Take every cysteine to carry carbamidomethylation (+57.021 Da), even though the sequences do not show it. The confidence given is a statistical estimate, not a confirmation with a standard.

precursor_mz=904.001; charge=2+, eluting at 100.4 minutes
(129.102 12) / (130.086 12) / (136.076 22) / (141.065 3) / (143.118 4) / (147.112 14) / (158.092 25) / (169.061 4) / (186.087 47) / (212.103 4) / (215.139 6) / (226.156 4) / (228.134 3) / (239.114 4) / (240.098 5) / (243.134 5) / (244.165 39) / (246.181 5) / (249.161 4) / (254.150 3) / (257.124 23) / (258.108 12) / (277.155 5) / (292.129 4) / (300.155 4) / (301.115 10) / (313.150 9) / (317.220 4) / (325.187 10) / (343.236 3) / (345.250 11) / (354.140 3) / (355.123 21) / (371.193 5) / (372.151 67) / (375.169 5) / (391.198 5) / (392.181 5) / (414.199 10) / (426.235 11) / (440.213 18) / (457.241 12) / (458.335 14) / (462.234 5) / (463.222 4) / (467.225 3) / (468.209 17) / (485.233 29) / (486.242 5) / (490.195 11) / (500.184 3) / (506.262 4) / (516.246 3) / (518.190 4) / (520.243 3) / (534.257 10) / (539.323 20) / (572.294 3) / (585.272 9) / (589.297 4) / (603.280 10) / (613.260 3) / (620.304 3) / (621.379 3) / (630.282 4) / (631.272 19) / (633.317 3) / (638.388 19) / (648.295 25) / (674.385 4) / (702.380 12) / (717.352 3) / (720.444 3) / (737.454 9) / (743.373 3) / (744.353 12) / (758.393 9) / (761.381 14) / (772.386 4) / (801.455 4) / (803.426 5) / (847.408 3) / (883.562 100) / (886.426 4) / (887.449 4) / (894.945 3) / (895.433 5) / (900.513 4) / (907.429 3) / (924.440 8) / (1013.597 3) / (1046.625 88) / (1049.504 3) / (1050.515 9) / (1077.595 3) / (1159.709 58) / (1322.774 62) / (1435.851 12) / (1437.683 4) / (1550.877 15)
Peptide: NAADLYLYPNTLIVVK (confidence 99%)
Mods: none
Molecular formula: C85H135N19O24
Theoretical neutral mass: 1805.9927 Da
Share of listed intensity explained: 72%
Cleavages seen: 11 of 15
Taxon: Escherichia coli
Stretches of unproven order: N1-A2, P9-L12
What each peak is: y1-18 at 129.102 | y1-17 at 130.086 | imm. Y at 136.076 | y1 at 147.112 | a2 at 158.092 | b2-17 at 169.061 | b2 at 186.087 | internal PN at 212.103 | internal TL at 215.139 | b3-18 at 239.114 | b3-17 at 240.098 | y2 at 246.181 | internal LY-28 at 249.161 | b3 at 257.124 | internal AAD at 258.108 | internal LY at 277.155 | internal ADL at 300.155 | internal PNT at 313.150 | y3 at 345.250 | b4-18 at 354.140 | b4-17 at 355.123 | internal AADL at 371.193 | b4 at 372.151 | internal YPN at 375.169 | internal DLY at 392.181 | internal PNTL at 426.235 | a5 at 457.241 | y4 at 458.335 | b5-18 at 467.225 | b5-17 at 468.209 | b5 at 485.233 | a6 at 620.304 | b6-18 at 630.282 | b6-17 at 631.272 | internal PNTLIV at 638.388 | b6 at 648.295 | b7-18 at 743.373 | b7-17 at 744.353 | b7 at 761.381 | y8 at 883.562 | b8-17 at 907.429 | b8 at 924.440 | y9 at 1046.625 | y10 at 1159.709 | y11 at 1322.774 | y12 at 1435.851 | y13 at 1550.877

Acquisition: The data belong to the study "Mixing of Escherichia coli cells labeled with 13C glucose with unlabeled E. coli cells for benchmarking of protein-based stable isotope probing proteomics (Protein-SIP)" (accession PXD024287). Sample species: Escherichia coli. Peptides were generated by digestion with trypsin. For these measurements the instrument was Q Exactive Plus and fragmentation was done by HCD.